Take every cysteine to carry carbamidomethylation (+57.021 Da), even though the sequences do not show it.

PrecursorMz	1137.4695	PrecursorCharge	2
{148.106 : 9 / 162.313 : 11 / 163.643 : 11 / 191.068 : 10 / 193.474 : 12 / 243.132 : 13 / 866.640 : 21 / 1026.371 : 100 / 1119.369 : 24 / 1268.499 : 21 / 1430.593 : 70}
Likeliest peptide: IEEEEDVYQISSGDEDCTR
Estimated probability: 60%
Matched peaks: 243.132 [b2], 1026.371 [y9], 1430.593 [y12]

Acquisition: Origin (species): Arabidopsis thaliana. Enzymatic digestion was performed using trypsin.